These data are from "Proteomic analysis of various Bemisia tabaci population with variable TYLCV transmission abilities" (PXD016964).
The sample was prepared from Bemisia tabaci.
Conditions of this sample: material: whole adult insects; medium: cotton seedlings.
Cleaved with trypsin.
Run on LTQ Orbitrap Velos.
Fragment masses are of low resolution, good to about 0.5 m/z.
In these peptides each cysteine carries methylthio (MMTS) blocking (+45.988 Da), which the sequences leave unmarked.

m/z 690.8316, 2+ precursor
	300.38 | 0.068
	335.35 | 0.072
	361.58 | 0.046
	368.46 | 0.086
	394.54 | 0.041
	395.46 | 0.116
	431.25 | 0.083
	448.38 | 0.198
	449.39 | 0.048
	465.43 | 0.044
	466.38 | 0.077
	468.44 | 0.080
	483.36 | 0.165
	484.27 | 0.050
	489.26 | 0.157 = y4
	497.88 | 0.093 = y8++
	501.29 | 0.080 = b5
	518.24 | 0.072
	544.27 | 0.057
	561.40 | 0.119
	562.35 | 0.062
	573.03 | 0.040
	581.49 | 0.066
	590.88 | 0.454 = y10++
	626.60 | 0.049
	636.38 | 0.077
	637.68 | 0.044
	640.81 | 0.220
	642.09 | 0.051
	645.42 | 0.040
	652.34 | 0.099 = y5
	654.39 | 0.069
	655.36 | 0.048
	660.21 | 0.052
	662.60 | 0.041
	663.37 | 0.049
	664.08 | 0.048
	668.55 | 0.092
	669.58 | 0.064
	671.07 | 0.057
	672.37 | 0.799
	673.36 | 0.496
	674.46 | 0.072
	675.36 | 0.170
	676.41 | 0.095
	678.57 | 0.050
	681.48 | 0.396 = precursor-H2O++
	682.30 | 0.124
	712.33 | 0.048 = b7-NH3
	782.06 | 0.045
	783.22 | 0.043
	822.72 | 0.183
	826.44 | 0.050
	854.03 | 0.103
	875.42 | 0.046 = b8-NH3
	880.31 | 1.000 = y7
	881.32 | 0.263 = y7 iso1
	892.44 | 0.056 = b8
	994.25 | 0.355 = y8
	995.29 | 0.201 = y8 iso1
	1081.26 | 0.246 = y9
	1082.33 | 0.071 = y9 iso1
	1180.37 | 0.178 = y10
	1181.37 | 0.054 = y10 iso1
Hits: {"TVVSNPMYQEGR": "99%"}
Mods: none
Monoisotopic mass: 1379.6503 Da
Share of listed intensity explained: 44%
Protein match: glucose-6-phosphate 1-epimerase (BEMITA_LOCUS10512, A0A9P0CCW0)
Measured neutral mass: 1379.649 Da
Order not shown by the fragments: T1-V2, P6-M7, Q9-R12